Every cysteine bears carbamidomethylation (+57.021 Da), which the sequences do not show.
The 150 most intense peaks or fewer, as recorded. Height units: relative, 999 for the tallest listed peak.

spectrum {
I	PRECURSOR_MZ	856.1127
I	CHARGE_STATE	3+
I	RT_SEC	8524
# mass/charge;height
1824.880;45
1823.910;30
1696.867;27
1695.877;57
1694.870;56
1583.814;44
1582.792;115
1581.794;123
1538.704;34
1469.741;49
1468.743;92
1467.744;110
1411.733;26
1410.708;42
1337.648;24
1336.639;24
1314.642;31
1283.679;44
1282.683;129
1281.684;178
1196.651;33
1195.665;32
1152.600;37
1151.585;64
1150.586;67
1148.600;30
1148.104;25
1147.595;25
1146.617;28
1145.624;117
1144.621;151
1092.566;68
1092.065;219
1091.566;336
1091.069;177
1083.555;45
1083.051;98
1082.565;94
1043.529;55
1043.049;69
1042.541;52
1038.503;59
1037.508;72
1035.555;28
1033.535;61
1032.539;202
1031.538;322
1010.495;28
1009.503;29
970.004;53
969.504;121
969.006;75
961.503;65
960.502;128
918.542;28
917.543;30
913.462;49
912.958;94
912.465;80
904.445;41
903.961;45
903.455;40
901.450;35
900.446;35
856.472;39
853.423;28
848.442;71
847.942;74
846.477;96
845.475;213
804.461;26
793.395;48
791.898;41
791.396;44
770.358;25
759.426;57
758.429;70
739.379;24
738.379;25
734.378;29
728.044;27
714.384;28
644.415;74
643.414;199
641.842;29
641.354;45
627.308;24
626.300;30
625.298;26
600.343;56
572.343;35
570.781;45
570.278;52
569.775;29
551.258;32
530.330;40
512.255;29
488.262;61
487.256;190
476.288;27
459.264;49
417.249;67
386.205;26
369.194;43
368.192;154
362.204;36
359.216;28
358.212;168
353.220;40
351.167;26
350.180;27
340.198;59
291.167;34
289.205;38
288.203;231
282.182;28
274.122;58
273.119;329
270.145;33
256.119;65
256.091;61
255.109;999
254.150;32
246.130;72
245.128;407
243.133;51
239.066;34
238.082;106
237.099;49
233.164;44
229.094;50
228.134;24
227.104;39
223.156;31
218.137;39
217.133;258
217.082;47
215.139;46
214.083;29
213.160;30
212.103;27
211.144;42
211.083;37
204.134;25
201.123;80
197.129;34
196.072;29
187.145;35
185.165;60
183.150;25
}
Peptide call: NGTLPFIELNGEHIADSDLIEIR
Chance of being right: 99%
Other possibilities: none
Modified residues: none
Chemical formula: C113H180N30O38
Calculated monoisotopic mass: 2565.3075 Da
Precursor mass error: +3.4 ppm
Explained intensity: 72%
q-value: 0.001
Measured neutral mass: 2565.316 Da
Fragment ions: {"255.109": "b_3-H2O", "245.128": "a_3", "1091.566": "y_19^2+ isotope", "273.119": "b_3", "1031.538": "y_9", "288.203": "y_2", "1092.065": "y_19^2+ 2nd isotope", "845.475": "y_7", "1032.539": "y_9 isotope", "643.414": "y_5", "487.256": "internal-PFIE", "1281.684": "y_11", "1091.069": "y_19^2+", "358.212": "a_4", "368.192": "b_4-H2O", "1144.621": "y_10", "1282.683": "y_11 isotope", "960.502": "y_8", "1581.794": "y_14", "969.504": "y_17^2+ isotope", "1145.624": "y_10 isotope", "1582.792": "y_14 isotope", "1467.744": "y_13", "846.477": "y_7 isotope", "912.958": "y_16^2+ isotope", "1082.565": "b_10-NH3", "1468.743": "y_13 isotope", "912.465": "y_16^2+", "969.006": "y_17^2+", "644.415": "y_5 isotope", "847.942": "y_15^2+", "246.130": "a_3 isotope", "848.442": "y_15^2+ isotope", "1043.049": "y_18^2+ isotope", "1092.566": "y_19^2+ 3rd isotope", "417.249": "y_3", "961.503": "y_8 isotope", "488.262": "internal-PFIE isotope", "256.091": "b_3-NH3", "1033.535": "y_9 2nd isotope", "274.122": "b_3 isotope", "1695.877": "y_15 isotope", "1694.870": "y_15", "600.343": "internal-PFIEL", "970.004": "y_17^2+ 2nd isotope", "1042.541": "y_18^2+", "243.133": "internal-IE", "459.264": "internal-TLPF", "1469.741": "y_13 2nd isotope", "913.462": "y_16^2+ 2nd isotope", "215.139": "internal-TL", "903.961": "y_16-H2O^2+ isotope", "641.354": "y_11^2+", "1283.679": "y_11 2nd isotope", "791.396": "y_14^2+", "369.194": "b_4-H2O isotope", "1410.708": "y_12", "211.144": "internal-LP", "791.898": "y_14^2+ isotope", "530.330": "y_4", "903.455": "y_16-H2O^2+", "289.205": "y_2 isotope", "187.145": "internal-TL-CO", "197.129": "internal-TL-H2O", "1823.910": "y_16", "1148.600": "y_20^2+ 2nd isotope", "734.378": "y_13^2+", "359.216": "a_4 isotope", "1146.617": "y_10 2nd isotope", "714.384": "internal-PFIELN", "1696.867": "y_15 2nd isotope", "386.205": "b_4", "183.150": "internal-LP-CO", "1147.595": "y_20^2+", "1148.104": "y_20^2+ isotope", "228.134": "internal-LN"}

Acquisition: Species in the dataset: Caenorhabditis elegans and Homo sapiens. Digestion of the proteins employed trypsin. Which instrument and fragmentation? Q Exactive HF and HCD.